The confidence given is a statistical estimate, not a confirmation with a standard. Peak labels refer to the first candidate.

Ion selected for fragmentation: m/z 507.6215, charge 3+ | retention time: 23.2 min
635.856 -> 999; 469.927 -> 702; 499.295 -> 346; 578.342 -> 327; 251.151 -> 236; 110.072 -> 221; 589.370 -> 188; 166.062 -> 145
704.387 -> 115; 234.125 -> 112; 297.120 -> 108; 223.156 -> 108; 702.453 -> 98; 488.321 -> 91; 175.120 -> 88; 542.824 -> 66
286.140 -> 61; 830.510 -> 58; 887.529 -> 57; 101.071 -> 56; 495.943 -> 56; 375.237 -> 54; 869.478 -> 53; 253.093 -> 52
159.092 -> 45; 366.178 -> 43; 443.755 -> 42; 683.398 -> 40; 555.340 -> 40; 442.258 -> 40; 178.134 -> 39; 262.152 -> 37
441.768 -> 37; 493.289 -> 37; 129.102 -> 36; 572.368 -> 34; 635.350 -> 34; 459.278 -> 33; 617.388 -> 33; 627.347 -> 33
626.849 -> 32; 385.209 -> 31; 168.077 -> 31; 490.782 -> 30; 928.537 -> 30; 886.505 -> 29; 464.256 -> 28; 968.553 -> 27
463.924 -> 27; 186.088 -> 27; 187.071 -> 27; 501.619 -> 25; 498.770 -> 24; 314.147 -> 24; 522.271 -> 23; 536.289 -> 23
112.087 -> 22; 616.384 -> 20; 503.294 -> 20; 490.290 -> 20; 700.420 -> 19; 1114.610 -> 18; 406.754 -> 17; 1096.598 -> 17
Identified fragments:
635.856,y11 2+
469.927,y12 3+
578.342,y10 2+
251.151,b2
110.072,immonium H
704.387,y12 2+
223.156,a2
175.120,y1
542.824,y9 2+
286.140,int(DAV)
101.071,immonium Q
869.478,y7-NH3
253.093,int(HD)
159.092,immonium W
366.178,b3
443.755,y7 2+
683.398,y6-NH3
555.340,y5-NH3
442.258,y4-NH3
493.289,y8 2+
572.368,y5
635.350,b6
459.278,y4
627.347,y11-NH3 2+
626.849,y11-H2O 2+
385.209,int(DAVV)
886.505,y7
968.553,y8-NH3
187.071,int(DA)
501.619,parent-H2O 3+
536.289,b5
112.087,immonium R-NH3
700.420,y6
Top hit: LHDAVVWQLAGRR
Estimated probability: 99%
Formula: C68H109N23O17
Precursor error: +3.6 ppm
Bond coverage: 10 of 12
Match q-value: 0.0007
Neutral mass: 1519.843 Da
Specificity: one end was not made by the enzyme
Order not fixed by the main ion series: A10-R12

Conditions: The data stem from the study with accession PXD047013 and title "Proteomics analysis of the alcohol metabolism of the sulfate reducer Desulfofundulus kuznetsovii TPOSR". The sample material stems from Desulfofundulus sp. TPOSR. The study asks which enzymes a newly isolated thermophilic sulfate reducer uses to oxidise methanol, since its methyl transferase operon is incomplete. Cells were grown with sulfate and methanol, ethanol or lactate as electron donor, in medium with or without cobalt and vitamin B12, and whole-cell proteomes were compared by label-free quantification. Sample details: strain: TPOSR (DSM 110707); genome: GCF_011393055.1; material: cells; treatment: lactate (20 mM) as electron donor; time: mid-exponential phase. The digest was prepared with trypsin. Run on Orbitrap Exploris 480, fragmented with HCD.